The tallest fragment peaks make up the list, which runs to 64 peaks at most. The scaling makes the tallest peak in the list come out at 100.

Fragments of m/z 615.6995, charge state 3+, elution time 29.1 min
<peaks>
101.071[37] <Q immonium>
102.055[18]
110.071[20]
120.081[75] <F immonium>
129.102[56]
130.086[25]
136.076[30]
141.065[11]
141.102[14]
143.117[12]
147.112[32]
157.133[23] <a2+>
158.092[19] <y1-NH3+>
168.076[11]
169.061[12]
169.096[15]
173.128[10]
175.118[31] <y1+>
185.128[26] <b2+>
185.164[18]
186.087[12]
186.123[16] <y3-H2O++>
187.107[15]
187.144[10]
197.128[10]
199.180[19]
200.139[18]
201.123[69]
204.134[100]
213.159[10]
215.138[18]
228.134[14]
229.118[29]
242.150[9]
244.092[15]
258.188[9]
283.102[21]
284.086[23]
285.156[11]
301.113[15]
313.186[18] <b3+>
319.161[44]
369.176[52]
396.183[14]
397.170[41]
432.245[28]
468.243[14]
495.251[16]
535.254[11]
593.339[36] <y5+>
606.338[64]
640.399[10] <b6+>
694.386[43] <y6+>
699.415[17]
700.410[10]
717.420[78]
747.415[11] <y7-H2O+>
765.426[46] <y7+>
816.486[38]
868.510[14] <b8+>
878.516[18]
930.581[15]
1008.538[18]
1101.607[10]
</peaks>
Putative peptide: IAQLTLIDVLATGFTLR [99%]
Mods: none; Monoisotopic mass: 1844.0771 Da; Backbone bonds with an ion: 8 of 16; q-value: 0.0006; Observed mass: 1844.077 Da

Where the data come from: Digestion enzyme: trypsin. For these measurements the instrument was Q Exactive HF and fragmentation was done by HCD.